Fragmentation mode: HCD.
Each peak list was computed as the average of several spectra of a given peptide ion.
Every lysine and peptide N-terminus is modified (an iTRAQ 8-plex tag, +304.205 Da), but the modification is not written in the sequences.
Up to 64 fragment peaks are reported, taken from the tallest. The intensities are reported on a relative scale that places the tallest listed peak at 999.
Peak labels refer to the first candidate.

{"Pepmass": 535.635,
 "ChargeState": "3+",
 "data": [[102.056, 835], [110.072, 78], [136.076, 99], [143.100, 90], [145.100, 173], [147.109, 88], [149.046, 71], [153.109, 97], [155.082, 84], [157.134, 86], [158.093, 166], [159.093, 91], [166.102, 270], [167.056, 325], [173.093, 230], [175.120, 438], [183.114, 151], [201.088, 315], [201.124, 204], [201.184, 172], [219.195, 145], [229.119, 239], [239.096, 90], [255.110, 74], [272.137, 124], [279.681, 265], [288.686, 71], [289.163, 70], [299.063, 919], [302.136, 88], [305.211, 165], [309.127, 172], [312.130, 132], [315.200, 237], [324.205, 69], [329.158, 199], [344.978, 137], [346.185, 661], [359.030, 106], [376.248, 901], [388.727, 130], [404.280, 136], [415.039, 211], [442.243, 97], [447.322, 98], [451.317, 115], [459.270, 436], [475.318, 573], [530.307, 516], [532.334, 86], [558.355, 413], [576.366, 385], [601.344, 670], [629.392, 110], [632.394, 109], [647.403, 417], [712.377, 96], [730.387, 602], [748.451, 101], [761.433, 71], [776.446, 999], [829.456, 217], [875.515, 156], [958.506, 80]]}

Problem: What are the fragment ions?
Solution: E immonium (102.056), int. TA-CO (145.100), int. TA-H2O (155.082), y1-NH3 (158.093), int. TA (173.093), y1 (175.120), int. VT-H2O (183.114), int. AE (201.088), int. VT (201.124), int. EV (229.119), y2-NH3 (272.137), y2 (289.163), int. TAE (302.136), whole tag (305.211), y3-NH3 (329.158), y3 (346.185), b1 (376.248), y4-NH3 (442.243), a2 (447.322), y4 (459.270), b2 (475.318), y5 (530.307), b3-H2O (558.355), b3 (576.366), y6 (601.344), b4-H2O (629.392), b4 (647.403), y7-H2O (712.377), y7 (730.387), a5 (748.451), b5 (776.446), y8 (829.456), b6 (875.515), y9 (958.506)

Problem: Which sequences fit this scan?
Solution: AVTAEVEAALGNR
Match confidence: 0.99